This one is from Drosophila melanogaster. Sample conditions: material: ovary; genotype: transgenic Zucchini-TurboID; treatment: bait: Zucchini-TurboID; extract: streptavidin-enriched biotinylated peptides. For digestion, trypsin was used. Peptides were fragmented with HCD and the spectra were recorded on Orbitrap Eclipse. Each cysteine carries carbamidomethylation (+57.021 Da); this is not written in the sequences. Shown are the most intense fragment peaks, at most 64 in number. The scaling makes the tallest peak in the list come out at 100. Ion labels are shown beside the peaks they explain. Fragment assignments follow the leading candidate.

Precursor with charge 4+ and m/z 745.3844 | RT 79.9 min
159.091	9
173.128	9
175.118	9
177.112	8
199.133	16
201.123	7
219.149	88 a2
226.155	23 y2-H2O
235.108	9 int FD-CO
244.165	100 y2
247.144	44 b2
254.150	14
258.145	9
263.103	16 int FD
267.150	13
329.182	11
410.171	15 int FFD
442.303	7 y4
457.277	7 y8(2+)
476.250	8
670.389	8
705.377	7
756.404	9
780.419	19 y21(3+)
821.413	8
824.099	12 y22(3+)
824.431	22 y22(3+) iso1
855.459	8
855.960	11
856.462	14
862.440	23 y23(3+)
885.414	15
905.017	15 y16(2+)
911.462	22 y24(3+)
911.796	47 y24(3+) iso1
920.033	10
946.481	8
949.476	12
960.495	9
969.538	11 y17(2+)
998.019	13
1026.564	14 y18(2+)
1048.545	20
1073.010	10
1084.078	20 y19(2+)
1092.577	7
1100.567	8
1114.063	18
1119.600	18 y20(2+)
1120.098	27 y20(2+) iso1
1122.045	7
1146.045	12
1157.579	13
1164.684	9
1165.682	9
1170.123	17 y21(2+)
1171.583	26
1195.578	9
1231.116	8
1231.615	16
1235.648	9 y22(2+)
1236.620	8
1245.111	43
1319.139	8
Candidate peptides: {"VFFDMTADNEPLGRIVMELRSDVVPK": 0.99}
Theoretical neutral mass: 2977.5041 Da
Error: +1.5 ppm
Explained intensity: 55%
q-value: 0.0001
Protein: Peptidyl-prolyl cis-trans isomerase (Cyp1, P25007)
Residues: 69-94
Species: Drosophila melanogaster
Stretches of unproven order: V1-F2, P11-E18, L19-D22, P25-K26